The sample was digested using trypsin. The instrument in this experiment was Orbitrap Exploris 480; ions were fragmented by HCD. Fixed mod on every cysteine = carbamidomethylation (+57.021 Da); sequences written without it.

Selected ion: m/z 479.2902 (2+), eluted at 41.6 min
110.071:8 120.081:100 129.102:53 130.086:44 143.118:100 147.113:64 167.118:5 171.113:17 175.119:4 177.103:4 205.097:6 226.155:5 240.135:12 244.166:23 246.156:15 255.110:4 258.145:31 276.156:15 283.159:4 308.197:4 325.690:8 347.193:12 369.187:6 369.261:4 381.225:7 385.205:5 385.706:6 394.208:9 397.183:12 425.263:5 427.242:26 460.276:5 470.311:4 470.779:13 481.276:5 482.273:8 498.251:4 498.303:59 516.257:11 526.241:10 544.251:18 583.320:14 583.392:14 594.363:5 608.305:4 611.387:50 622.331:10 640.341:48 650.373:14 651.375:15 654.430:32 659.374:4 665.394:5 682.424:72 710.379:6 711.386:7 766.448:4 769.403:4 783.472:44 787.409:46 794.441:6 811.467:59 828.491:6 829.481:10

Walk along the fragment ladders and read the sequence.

Precursor m/z 479.2902, charge 2+, neutral mass 956.566 Da.

In the y series, reading runs from the C-terminus and begins at water plus a proton (19.018):
y1 147.113: +128.095 = K
y2 276.156: +129.043 = E
y3 347.193: +71.037 = A
y4 460.276: +113.083 = L/I
The last y ion falls 497.30 short of MH+, which corresponds to a stretch that the mass alone does not identify

Starting from a proton (1.007), the b series reads from the N-terminus:
b(n) 369.261: +368.254 = a stretch that the mass alone does not identify
b(n) 498.303: +129.042 = E
b(n) 611.387: +113.084 = L/I
b(n) 682.424: +71.037 = A
b(n) 811.467: +129.043 = E
From the last b ion to the whole peptide (MH+, less water): 128.10 = K

Reading, N- to C-terminus: [gap 368.254]ELAEK (unresolved stretches are given as masses). I and L are not distinguished.

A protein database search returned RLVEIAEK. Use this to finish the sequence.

RLV accounts for the 368.254 gap (calc. 368.254).
Total: 956.565 Da calculated, 956.566 Da from the precursor.

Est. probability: 99%
Peak labels: y1-H2O = 129.102; y1-NH3 = 130.086; y1 = 147.113; y2-H2O = 258.145; y2 = 276.156; y3 = 347.193; b3 = 369.261; y4 = 460.276; a4 = 470.311; parent-NH3(2+) = 470.779; b4-NH3 = 481.276; b4 = 498.303; a5 = 583.392; b5-NH3 = 594.363; b5 = 611.387; a6 = 654.430; b6-NH3 = 665.394; b6 = 682.424; a7 = 783.472; b7-NH3 = 794.441; b7 = 811.467